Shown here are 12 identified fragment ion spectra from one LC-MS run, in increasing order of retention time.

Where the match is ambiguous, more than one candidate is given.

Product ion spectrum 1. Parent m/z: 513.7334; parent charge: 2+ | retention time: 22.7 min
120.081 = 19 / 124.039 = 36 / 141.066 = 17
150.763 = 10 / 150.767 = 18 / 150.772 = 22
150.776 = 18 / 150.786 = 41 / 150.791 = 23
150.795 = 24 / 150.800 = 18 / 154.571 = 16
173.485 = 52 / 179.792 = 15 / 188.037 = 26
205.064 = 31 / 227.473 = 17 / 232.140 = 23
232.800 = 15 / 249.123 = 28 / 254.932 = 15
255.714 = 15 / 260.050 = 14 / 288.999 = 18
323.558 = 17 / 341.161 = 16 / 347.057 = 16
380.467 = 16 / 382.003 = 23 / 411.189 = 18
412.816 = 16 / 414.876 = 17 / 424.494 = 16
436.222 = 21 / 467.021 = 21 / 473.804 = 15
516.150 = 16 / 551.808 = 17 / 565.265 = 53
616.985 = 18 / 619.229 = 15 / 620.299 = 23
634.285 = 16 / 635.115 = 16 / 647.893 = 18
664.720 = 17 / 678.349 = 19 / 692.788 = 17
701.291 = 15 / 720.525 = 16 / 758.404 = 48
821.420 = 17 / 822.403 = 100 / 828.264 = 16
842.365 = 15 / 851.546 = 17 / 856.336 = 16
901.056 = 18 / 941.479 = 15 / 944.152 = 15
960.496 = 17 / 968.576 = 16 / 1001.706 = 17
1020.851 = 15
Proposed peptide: GM(+15.99)GSLEAM(+15.99)AK
Chance of being right: 90%
Modifications: oxidation on M2 and oxidation on M8
Share of listed intensity explained: 21%
Identified fragments: y8 = 822.403; y5 = 565.265; y8-CH4SO = 758.404; b2 = 205.064; y4 = 436.222; y6 = 678.349; b2-CH4SO = 141.066

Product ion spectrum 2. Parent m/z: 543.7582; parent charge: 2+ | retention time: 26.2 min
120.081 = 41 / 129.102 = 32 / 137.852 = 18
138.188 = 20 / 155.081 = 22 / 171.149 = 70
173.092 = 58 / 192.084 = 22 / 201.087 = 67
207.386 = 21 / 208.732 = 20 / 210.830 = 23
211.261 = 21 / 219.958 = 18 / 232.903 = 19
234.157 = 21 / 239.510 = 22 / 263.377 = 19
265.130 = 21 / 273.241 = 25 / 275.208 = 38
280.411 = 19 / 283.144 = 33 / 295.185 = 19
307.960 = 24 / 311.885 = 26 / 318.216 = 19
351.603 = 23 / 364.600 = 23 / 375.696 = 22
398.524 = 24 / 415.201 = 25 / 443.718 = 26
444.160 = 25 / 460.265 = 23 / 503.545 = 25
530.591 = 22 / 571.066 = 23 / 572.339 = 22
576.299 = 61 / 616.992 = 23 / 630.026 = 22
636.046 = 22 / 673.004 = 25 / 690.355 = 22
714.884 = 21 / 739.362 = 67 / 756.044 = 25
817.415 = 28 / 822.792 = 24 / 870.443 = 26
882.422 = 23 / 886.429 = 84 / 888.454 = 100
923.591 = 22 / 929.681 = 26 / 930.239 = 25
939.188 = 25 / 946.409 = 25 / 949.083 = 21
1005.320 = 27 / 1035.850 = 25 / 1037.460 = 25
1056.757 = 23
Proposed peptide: AEFYADDKK
Chance of being right: 99%
Modifications: none
Share of listed intensity explained: 26%
Identified fragments: y7 = 886.429; y6 = 739.362; b2 = 201.087; y5 = 576.299; a2 = 173.092; F immonium = 120.081; y2 = 275.208; y1-H2O = 129.102; y7^2+ = 443.718

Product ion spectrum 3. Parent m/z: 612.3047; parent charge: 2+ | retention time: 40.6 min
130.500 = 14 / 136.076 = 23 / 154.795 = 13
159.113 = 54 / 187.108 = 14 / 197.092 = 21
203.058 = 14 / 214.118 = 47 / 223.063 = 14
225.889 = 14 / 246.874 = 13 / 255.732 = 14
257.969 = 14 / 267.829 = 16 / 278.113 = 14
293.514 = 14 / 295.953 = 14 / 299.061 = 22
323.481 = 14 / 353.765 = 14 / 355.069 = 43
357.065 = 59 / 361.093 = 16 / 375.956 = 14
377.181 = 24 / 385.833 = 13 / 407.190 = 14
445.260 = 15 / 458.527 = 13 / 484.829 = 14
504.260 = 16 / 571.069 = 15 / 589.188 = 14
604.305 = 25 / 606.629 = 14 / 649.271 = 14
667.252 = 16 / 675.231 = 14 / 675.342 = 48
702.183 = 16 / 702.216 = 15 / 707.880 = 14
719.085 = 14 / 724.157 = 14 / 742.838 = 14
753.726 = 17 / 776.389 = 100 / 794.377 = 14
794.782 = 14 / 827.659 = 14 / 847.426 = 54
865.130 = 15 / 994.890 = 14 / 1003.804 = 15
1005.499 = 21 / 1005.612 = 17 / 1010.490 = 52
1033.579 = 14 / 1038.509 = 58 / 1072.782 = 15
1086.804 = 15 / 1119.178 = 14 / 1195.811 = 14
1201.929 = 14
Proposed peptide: VNYATATADAAR
Chance of being right: 90%
Modifications: none
Share of listed intensity explained: 30%
Identified fragments: y8 = 776.389; y9 = 847.426; y10 = 1010.490; y7 = 675.342; b2 = 214.118; y6 = 604.305; b3 = 377.181; Y immonium = 136.076; b2-NH3 = 197.092; internal YATA = 407.190

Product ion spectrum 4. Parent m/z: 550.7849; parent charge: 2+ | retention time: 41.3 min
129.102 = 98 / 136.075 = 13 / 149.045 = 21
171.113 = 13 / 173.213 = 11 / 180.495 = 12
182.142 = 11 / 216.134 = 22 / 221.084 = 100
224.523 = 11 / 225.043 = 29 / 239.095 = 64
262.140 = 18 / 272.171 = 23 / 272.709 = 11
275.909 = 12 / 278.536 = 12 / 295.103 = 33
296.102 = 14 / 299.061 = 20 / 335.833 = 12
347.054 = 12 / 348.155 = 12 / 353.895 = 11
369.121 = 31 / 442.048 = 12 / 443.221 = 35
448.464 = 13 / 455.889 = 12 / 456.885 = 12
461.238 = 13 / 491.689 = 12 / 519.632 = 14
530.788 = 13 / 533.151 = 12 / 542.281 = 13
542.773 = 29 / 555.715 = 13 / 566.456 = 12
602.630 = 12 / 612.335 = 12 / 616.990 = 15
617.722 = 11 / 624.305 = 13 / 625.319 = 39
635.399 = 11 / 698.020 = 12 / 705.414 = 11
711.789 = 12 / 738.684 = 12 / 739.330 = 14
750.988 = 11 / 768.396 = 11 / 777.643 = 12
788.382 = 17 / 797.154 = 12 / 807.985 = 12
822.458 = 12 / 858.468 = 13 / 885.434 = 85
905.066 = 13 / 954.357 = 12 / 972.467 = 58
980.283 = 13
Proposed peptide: KSPYSLYDK
Chance of being right: 99%
Modifications: none
Share of listed intensity explained: 34%
Identified fragments: y1-H2O = 129.102; y7 = 885.434; y8 = 972.467; y5 = 625.319; y7^2+ = 443.221; b2 = 216.134; y2 = 262.140; y6 = 788.382; internal PYSLYD = 739.330; internal PYSL = 461.238; Y immonium = 136.075; internal PYSLY = 624.305; internal SPY = 348.155

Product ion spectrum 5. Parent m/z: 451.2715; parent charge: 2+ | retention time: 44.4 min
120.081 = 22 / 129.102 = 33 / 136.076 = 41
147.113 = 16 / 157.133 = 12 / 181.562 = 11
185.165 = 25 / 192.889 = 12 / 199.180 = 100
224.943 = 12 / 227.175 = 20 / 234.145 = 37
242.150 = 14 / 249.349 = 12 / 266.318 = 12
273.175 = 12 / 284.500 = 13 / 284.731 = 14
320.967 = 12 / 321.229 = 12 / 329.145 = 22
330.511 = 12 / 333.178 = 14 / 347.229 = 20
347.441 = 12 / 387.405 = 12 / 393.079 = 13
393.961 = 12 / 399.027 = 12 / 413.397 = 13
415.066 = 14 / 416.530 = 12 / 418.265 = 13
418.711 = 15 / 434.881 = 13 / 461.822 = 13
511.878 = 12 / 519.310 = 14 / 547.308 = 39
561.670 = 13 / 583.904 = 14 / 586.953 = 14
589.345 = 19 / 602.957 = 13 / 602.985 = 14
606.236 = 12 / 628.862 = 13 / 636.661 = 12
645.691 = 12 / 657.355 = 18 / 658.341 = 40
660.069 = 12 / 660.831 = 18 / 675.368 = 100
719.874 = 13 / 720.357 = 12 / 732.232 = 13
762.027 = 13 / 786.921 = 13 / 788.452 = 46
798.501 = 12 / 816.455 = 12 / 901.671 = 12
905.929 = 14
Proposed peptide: ILQEALSK
Chance of being right: 99%
Modifications: none
Share of listed intensity explained: 42%
Identified fragments: a2 = 199.180; y6 = 675.368; y7 = 788.452; y6-NH3 = 658.341; y5 = 547.308; y2 = 234.145; y1-H2O = 129.102; internal QEA = 329.145; b2 = 227.175; y3 = 347.229; y6-H2O = 657.355; y1 = 147.113; y4 = 418.265

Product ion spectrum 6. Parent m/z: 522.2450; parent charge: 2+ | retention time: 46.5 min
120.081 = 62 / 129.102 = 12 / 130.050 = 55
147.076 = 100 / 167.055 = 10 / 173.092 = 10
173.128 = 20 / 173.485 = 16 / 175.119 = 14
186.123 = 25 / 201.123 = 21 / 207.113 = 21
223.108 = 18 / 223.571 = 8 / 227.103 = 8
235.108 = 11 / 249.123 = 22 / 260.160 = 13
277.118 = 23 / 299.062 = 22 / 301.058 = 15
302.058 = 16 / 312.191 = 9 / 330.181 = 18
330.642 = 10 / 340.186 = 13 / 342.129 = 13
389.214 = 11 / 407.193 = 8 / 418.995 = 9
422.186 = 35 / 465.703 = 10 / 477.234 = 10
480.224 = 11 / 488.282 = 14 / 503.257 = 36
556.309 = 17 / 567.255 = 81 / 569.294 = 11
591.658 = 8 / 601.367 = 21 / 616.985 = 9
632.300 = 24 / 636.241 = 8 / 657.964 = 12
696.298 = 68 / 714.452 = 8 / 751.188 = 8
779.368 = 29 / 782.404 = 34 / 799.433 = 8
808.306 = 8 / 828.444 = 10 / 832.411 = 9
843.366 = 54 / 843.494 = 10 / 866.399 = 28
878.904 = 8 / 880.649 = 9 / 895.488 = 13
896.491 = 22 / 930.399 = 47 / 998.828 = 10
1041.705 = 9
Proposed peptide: LSFESAM(+15.99)SR
Chance of being right: 99%
Modifications: oxidation on M7
Share of listed intensity explained: 43%
Identified fragments: y5 = 567.255; y6 = 696.298; F immonium = 120.081; y7 = 843.366; y8 = 930.399; y5-CH4SO = 503.257; y7^2+ = 422.186; y7-CH4SO = 779.368; y8-CH4SO = 866.399; y6-CH4SO = 632.300; b2 = 201.123; a2 = 173.128; b3-H2O = 330.181; y1 = 175.119; y4 = 480.224; b4 = 477.234; y8^2+ = 465.703
Likely interfering peptide: EAELLVNQK (2+), giving y3 = 389.214; y4 = 488.282; y5 = 601.367; y6 = 714.452; y7 = 843.494

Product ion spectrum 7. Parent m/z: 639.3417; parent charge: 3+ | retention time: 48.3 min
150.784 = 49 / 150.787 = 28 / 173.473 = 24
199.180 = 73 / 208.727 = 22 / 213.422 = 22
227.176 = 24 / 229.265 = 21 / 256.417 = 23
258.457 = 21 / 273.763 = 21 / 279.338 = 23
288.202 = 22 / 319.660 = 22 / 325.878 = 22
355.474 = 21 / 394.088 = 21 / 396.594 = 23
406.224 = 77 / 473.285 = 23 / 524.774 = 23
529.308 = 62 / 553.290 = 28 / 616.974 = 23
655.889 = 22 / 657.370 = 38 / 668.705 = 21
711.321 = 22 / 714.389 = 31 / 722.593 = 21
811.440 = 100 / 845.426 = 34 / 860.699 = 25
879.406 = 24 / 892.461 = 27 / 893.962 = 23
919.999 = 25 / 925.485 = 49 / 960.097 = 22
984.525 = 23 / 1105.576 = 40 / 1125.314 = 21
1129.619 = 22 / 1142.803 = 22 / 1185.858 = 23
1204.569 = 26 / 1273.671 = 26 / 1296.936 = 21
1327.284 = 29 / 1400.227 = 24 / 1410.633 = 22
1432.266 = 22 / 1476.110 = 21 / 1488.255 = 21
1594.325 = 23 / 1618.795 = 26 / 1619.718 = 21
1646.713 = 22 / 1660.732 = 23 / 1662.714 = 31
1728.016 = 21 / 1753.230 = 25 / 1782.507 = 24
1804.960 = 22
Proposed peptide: ILNAQHQSVNPGQSGPIR
Chance of being right: 90%
Modifications: none
Share of listed intensity explained: 34%
Identified fragments: y8 = 811.440; y8^2+ = 406.224; a2 = 199.180; y5 = 529.308; y9 = 925.485; b10 = 1105.576; y6 = 657.370; y16^2+ = 845.426; y7 = 714.389; b10^2+ = 553.290; b8 = 892.461; b2 = 227.176; y2 = 288.202

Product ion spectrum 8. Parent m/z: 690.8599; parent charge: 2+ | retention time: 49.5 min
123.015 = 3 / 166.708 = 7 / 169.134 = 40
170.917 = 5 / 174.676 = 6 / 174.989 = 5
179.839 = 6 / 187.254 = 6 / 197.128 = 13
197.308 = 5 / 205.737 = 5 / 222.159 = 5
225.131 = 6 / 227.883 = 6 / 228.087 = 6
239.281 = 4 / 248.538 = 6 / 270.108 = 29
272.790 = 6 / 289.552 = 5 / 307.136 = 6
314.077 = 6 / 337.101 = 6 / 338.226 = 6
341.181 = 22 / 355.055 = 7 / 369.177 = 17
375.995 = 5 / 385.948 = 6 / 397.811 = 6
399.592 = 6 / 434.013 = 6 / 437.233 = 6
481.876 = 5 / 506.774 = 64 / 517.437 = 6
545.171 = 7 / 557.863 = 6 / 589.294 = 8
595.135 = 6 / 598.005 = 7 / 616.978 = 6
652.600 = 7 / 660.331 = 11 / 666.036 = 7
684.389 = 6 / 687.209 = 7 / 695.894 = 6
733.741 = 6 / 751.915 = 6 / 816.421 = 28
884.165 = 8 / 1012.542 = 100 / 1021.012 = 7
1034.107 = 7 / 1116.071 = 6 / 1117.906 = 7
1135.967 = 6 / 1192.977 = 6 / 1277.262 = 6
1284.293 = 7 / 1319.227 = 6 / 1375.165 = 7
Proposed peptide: GDPVPVGVANSSGPK
Chance of being right: 90%
Modifications: none
Share of listed intensity explained: 43%
Identified fragments: y11 = 1012.542; y11^2+ = 506.774; b3 = 270.108; y9 = 816.421; a4 = 341.181; b4 = 369.177; y7 = 660.331; y6 = 589.294

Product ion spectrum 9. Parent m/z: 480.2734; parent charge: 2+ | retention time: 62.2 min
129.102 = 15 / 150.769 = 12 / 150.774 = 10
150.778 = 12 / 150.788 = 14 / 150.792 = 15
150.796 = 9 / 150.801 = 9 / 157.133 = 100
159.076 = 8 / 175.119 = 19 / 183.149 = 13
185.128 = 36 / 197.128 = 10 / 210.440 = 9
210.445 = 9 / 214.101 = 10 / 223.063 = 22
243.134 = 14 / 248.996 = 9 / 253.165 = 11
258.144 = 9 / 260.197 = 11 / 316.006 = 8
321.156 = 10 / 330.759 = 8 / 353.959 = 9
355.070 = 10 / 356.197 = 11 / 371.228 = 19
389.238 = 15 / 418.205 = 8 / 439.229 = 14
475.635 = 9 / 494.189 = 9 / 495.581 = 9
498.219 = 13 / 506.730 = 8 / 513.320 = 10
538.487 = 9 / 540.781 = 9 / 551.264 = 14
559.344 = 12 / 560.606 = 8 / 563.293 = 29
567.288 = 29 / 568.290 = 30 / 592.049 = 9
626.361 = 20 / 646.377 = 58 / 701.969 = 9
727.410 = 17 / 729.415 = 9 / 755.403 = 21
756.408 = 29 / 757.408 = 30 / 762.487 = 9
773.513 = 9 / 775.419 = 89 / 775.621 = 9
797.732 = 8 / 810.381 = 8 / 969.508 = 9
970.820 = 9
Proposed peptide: ALESGLELK
Chance of being right: 99%
Modifications: none
Share of listed intensity explained: 38%
Identified fragments: a2 = 157.133; y7 = 775.419; y6 = 646.377; b2 = 185.128; y7-H2O = 757.408; y3-H2O = 371.228; y3 = 389.238; y1-H2O = 129.102; y5 = 559.344; y2 = 260.197; internal SGL = 258.144

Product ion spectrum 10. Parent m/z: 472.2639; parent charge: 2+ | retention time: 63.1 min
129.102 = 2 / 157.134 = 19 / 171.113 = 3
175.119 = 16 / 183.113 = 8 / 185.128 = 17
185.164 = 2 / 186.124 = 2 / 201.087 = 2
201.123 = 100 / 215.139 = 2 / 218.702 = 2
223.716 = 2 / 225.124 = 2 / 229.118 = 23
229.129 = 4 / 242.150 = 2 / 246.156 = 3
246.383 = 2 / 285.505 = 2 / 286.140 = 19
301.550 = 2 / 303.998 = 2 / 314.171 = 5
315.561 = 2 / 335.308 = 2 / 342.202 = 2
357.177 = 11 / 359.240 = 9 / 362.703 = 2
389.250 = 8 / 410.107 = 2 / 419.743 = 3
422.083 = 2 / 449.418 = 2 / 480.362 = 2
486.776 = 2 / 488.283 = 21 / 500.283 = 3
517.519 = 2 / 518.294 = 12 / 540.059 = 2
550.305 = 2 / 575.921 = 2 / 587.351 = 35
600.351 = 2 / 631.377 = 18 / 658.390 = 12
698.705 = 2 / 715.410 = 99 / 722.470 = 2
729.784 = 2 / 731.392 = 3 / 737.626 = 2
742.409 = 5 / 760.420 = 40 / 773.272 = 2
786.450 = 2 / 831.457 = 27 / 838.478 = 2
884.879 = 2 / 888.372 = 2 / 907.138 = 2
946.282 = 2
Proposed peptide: DLGAVELAR
Chance of being right: 99%
Modifications: none
Share of listed intensity explained: 67%
Identified fragments: a2 = 201.123; y7 = 715.410; y5 = 587.351; b2 = 229.118; y4 = 488.283; b3 = 286.140; internal LA-CO = 157.134; internal LA = 185.128; y1 = 175.119; y6 = 658.390; b4 = 357.177; y3 = 359.240; internal ELA = 314.171; y2-NH3 = 229.129; internal LG = 171.113; y2 = 246.156; internal VEL = 342.202; internal LGA = 242.150

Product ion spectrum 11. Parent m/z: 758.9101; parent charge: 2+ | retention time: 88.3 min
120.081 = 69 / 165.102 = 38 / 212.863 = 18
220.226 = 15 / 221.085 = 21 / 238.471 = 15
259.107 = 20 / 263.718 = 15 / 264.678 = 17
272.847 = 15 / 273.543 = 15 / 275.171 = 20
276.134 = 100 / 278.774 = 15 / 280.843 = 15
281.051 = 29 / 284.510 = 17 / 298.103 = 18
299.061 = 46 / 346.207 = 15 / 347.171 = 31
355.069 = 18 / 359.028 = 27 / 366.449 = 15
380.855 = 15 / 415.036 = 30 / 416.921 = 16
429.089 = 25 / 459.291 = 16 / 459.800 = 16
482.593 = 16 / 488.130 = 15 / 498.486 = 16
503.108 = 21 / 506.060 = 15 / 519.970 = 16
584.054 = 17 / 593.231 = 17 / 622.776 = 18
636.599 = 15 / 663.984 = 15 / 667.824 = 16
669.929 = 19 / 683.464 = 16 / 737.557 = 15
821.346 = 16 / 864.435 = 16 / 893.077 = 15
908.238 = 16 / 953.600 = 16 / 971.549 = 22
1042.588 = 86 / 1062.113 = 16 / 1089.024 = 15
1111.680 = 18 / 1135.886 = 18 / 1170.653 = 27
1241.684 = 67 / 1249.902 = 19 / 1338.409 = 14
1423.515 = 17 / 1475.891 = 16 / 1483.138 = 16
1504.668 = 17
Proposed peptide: FQAQADAVNLLAGAK
Chance of being right: 99%
Modifications: none
Share of listed intensity explained: 33%
Identified fragments: b2 = 276.134; y11 = 1042.588; F immonium = 120.081; y13 = 1241.684; b3 = 347.171; y12 = 1170.653; y10 = 971.549; y3 = 275.171; b2-NH3 = 259.107; y5 = 459.291; y4 = 346.207

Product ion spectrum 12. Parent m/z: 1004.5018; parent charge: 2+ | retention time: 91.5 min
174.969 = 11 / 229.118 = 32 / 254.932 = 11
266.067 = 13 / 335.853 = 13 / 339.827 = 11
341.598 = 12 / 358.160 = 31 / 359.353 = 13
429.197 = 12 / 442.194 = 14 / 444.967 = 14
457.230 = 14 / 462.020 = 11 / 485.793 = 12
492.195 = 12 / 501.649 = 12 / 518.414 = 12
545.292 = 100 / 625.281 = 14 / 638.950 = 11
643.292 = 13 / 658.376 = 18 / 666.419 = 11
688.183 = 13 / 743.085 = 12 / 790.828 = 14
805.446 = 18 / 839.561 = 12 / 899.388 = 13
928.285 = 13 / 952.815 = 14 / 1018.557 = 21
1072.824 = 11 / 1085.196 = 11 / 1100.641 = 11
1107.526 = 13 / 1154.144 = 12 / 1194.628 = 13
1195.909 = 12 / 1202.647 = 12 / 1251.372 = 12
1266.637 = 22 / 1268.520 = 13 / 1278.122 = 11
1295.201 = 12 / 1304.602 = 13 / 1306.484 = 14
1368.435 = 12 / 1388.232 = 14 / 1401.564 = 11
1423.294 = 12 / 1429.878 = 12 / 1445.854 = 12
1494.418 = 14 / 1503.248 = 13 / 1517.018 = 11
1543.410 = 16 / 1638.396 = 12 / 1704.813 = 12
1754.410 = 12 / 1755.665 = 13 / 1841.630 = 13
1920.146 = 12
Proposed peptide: VEEVADVTM(+15.99)GGVFLPETAK
Chance of being right: 99%
Modifications: oxidation on M9
Share of listed intensity explained: 32%
Identified fragments: y5 = 545.292; b2 = 229.118; b3 = 358.160; y12 = 1266.637; y10 = 1018.557; y6 = 658.376; y7 = 805.446; b6-H2O = 625.281; b4 = 457.230; b6 = 643.292; internal EEVA = 429.197; y12-CH4SO = 1202.647

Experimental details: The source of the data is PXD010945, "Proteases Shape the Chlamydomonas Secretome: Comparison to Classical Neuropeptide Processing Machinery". Sample from Chlamydomonas reinhardtii. The sample: material: soluble secretome of mating gametes; extract: SDS-PAGE gel slice, tryptic digest. The protein sample was treated with trypsin for digestion. Run on Orbitrap Fusion.